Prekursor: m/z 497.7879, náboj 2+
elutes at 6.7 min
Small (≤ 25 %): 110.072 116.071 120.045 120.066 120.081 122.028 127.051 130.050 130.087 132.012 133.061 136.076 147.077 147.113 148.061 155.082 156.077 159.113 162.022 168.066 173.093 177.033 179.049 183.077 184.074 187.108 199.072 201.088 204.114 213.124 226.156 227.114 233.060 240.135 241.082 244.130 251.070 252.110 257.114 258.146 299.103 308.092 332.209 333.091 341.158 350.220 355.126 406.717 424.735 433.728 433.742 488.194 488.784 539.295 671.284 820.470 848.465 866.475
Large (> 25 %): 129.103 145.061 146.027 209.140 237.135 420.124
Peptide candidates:
* SVRKFTEK (65%)
Measured neutral mass: 993.561 Da
Fragment ions:
y1-H2O 129.103
prec-H2O 2+ 488.784
y1 147.113
b7 848.465
y1-NH3 130.087
a2 159.113
y2-H2O 258.146
a7 820.470
b2 187.108
Imm-F 120.081
b7 2+ 424.735

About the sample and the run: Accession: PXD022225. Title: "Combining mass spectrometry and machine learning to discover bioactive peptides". Origin (species): Mus musculus. The peptides were analyzed without enzymatic digestion. Fragmentation mode: HCD.